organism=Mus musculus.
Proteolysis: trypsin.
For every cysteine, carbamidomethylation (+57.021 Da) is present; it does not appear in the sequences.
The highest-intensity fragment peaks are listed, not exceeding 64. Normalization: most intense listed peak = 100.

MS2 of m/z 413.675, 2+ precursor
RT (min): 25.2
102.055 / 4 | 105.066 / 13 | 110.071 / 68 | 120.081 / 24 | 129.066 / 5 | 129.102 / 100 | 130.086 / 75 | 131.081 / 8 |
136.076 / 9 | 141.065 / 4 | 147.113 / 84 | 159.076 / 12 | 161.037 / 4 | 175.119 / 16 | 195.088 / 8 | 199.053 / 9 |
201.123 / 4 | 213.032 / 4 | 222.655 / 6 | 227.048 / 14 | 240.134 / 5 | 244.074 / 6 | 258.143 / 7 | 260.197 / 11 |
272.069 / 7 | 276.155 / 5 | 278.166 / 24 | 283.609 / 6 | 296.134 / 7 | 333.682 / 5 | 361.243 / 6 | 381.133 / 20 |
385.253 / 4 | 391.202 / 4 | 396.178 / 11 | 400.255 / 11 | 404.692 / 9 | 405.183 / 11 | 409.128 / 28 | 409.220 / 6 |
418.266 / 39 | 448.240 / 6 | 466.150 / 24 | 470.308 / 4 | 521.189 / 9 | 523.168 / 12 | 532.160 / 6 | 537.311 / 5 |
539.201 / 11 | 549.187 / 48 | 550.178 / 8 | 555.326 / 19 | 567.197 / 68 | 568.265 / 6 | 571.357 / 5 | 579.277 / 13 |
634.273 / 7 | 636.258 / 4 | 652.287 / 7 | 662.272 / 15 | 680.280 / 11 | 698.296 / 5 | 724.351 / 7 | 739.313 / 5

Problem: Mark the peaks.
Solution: y1 147.113, y4 448.240, y5 579.277, y6 739.313, y1-18 129.102, y1-17 130.086

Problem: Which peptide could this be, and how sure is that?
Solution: SCMDSVK, good, 95%

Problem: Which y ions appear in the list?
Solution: y1, y4, y5 and y6.

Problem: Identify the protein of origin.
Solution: Receptor activity-modifying protein 2 (Ramp2, Q9WUP0), residues 89 to 95.

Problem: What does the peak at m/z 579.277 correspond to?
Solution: That peak, m/z 579.277, is y5: the last 5 residues (MDSVK), charge 1+.